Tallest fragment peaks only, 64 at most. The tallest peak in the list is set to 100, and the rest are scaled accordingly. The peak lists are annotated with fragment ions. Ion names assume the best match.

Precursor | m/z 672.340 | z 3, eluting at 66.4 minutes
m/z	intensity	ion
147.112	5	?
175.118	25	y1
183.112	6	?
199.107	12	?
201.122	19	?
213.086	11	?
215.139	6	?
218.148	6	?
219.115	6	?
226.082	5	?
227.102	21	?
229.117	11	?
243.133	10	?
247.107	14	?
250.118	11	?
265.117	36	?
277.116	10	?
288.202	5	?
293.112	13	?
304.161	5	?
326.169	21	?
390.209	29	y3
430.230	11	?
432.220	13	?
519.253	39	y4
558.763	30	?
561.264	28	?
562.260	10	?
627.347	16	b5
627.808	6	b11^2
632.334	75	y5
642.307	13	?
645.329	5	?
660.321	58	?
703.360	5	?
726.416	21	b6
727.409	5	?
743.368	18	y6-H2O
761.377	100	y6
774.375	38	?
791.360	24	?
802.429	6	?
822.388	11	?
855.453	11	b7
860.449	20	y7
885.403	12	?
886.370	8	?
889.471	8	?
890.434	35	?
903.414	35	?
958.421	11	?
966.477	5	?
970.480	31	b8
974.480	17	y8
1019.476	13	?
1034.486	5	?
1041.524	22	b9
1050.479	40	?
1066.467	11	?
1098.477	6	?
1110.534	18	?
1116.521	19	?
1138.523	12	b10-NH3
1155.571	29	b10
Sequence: KLQQEVEDANVELESQR
How sure: 0.99
Calculated monoisotopic mass: 2013.9967 Da; Backbone bonds with an ion: 11 of 16; Measured neutral mass: 2013.998 Da

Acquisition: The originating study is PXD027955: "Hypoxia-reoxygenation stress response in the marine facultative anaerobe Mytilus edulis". Sampled organism(s): Mytilus edulis. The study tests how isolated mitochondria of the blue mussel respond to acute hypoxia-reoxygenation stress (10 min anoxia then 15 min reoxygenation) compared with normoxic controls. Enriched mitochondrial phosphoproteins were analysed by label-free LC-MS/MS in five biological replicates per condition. Sample details: material: digestive gland mitochondria; extract: phosphoprotein enrichment; treatment: hypoxia-reoxygenation (10 min anoxia, 15 min reoxygenation). Digestion protease: trypsin. MS/MS acquired on Q Exactive.